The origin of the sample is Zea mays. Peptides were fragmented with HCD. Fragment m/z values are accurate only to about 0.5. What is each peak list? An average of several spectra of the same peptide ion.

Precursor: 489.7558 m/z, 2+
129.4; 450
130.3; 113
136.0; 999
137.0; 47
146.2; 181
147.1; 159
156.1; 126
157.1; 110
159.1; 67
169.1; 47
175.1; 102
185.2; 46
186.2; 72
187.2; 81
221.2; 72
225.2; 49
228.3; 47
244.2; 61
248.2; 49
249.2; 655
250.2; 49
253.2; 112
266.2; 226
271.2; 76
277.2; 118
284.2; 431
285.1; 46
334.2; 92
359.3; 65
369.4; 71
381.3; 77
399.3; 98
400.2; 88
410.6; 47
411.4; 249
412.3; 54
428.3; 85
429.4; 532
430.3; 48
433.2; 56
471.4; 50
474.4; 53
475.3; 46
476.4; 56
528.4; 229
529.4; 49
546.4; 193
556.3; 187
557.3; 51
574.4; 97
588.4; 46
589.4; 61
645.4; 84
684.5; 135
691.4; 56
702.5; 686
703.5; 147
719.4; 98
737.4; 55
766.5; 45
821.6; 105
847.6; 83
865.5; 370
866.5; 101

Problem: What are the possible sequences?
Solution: IYGVFDHK - very high, 99%

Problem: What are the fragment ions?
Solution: 136.0 imm. Y; 249.2 a2; 266.2 y2-H2O; 277.2 b2; 284.2 y2; 334.2 b3; 381.3 y3-H2O; 399.3 y3; 528.4 y4-H2O; 546.4 y4; 645.4 y5; 684.5 y6-H2O; 702.5 y6; 703.5 y6 iso1; 865.5 y7; 866.5 y7 iso1

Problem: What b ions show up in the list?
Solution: b2 and b3.

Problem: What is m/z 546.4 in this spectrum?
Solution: m/z 546.4 is due to y4, that is, the last 4 residues (FDHK), charge 1+.